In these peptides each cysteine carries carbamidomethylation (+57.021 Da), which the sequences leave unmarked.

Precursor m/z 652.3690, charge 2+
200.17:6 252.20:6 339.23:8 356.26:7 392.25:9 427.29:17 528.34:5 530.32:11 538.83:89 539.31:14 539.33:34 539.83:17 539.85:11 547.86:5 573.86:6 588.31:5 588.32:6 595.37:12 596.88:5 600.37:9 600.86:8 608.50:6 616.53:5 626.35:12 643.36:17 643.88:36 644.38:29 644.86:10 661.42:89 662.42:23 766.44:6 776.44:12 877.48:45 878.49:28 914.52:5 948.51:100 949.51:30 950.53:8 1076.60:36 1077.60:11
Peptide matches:
#1 NIKATDLRPIY (firm)
Elemental formula: C59H98N16O17
Calculated mass: 1302.7296 Da
Precursor error: -4.7 ppm
Bonds covered: 7 of 10
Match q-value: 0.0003
Organism: Homo sapiens
Peak identities:
200.17 6 a2
252.20 6 ?
339.23 8 b3-17
356.26 7 b3
392.25 9 y3
427.29 17 b4
528.34 5 b5
530.32 11 y4-18
538.83 89 y9^2
539.31 14 ?
539.33 34 ?
539.83 17 ?
539.85 11 ?
547.86 5 ?
573.86 6 ?
588.31 5 ?
588.32 6 ?
595.37 12 y10^2
596.88 5 ?
600.37 9 ?
600.86 8 ?
608.50 6 ?
616.53 5 ?
626.35 12 b6-17
643.36 17 ?
643.88 36 ?
644.38 29 ?
644.86 10 ?
661.42 89 y5
662.42 23 y5 13C
766.44 6 ?
776.44 12 y6
877.48 45 y7
878.49 28 y7 13C
914.52 5 ?
948.51 100 y8
949.51 30 y8 13C
950.53 8 ?
1076.60 36 y9
1077.60 11 y9 13C

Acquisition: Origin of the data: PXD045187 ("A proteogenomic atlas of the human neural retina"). The sample was taken from Homo sapiens. Recorded for this sample: material: neural retina; clinical group: healthy (no visual impairment). Enzyme: chymotrypsin. Instrument = timsTOF Pro 2. Low-resolution MS/MS; allow 0.5 m/z on fragment masses.